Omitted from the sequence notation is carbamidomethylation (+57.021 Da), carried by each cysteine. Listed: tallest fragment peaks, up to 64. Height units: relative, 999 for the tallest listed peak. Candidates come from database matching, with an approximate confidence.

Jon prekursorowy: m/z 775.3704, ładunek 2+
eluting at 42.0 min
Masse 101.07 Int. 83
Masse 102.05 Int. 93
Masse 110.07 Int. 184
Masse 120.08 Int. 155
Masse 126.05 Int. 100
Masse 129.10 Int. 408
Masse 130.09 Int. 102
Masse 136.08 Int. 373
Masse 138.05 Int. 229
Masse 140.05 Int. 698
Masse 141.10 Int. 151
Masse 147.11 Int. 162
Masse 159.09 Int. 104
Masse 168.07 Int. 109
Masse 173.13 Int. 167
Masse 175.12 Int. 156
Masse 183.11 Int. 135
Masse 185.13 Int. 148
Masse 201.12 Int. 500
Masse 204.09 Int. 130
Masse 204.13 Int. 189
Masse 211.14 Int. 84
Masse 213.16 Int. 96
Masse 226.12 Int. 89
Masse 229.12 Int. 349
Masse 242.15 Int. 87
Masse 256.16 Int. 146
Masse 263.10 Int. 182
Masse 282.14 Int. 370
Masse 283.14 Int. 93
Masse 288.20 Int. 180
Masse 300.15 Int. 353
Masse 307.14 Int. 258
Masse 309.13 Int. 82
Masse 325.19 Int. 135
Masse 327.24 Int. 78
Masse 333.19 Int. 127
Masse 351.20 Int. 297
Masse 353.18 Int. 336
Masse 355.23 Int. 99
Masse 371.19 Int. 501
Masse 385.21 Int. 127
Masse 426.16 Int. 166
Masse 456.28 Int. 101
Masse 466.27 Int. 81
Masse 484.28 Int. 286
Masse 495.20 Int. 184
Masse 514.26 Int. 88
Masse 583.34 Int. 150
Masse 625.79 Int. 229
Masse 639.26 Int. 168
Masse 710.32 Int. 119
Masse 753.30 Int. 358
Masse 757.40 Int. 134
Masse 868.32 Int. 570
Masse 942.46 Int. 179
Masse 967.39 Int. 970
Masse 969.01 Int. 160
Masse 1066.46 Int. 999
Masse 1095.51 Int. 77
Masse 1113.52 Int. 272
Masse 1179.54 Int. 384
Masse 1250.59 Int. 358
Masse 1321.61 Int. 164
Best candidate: EVAALVVDNGSGMCK 0.99
Modifications: only the fixed ones
Formula: C63H108N18O23S2
Theoretical neutral mass: 1548.7276 Da
Backbone bonds with an ion: 11 of 14
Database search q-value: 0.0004
Stretches of unproven order: E1-V2, G10-S11, G12-M13
Marked peaks: 147.11: y_1; 307.14: y_2; 495.20: y_4; 639.26: y_6; 753.30: y_7; 868.32: y_8; 967.39: y_9; 1066.46: y_10; 1179.54: y_11; 1250.59: y_12; 625.79: y_12 2+; 1321.61: y_13; 229.12: b_2; 300.15: b_3; 371.19: b_4; 484.28: b_5; 583.34: b_6; 129.10: y_1-H2O; 130.09: y_1-NH3; 282.14: b_3-H2O; 353.18: b_4-H2O; 466.27: b_5-H2O; 102.05: a_1; 201.12: a_2; 456.28: a_5; 185.13: int AL; 213.16: int LV; 242.15: int VAA; 256.16: int AAL; 355.23: int VAAL

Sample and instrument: Species sampled: Actinia fragacea. Recorded for this sample: material: nematocysts; extract: SDT buffer protein extract, trypsin digest. The protease here was trypsin. The spectra were recorded on Q Exactive HF.